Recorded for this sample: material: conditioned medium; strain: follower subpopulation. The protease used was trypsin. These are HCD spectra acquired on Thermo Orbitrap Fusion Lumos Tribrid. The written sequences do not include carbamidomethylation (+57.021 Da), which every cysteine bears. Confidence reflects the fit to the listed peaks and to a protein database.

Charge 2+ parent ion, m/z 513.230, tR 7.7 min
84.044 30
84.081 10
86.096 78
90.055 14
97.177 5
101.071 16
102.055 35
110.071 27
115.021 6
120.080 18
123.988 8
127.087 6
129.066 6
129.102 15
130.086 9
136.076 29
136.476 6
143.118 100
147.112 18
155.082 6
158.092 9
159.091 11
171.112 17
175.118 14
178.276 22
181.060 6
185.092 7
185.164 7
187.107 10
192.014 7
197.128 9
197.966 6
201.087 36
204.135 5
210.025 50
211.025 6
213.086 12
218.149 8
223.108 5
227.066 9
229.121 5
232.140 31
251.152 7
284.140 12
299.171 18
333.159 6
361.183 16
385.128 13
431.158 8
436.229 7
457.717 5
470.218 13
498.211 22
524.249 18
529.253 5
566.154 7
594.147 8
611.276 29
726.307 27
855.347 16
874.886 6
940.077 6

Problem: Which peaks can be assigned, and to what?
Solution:
175.118  y1 +R
232.140  y2 +G
361.183  y3 +E
524.249  y4 +Y
611.276  y5 +S
726.307  y6 +D
855.347  y7 +E
171.112  b2 +GL
158.092  y1-NH3
143.118  a2
84.044  immonium E-H2O
86.096  immonium L/I
102.055  immonium E
136.076  immonium Y

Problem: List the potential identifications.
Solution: {"GLEDSYEGR": 0.99}

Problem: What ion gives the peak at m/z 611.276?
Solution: m/z 611.276, ion y5, the last 5 residues (SYEGR), charge 1+.

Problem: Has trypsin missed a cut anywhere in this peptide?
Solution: There are none.